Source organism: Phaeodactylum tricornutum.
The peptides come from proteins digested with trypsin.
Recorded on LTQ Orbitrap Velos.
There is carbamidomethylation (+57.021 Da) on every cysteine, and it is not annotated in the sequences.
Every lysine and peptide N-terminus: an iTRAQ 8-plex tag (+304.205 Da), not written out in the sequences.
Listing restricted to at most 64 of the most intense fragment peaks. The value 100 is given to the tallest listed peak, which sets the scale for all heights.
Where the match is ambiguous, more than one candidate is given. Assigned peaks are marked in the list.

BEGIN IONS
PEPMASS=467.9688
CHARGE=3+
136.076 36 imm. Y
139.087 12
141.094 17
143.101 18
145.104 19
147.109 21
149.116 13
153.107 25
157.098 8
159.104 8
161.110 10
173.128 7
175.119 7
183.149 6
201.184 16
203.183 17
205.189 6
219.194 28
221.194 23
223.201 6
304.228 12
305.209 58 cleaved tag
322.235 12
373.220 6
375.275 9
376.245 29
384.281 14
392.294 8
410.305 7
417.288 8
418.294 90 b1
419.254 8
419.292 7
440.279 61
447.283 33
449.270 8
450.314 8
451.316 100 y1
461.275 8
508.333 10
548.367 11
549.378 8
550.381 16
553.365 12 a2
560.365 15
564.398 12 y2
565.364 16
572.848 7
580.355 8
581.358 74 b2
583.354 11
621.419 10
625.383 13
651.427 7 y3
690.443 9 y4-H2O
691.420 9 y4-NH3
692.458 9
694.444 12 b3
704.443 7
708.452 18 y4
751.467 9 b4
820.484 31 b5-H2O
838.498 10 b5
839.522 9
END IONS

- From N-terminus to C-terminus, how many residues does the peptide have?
  Length: 7 residues.

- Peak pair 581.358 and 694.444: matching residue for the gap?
  The peaks are 113.086 apart, matching leucine or isoleucine (L/I) with residue mass 113.084.

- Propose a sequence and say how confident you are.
  LYLGSLK
Confidence: 99%
Lower-ranked matches: n/a

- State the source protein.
  Strictosidine synthase conserved region domain-containing protein (PHATRDRAFT_44479, B7FU94), residues 437 to 443.

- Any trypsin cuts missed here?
  No, none.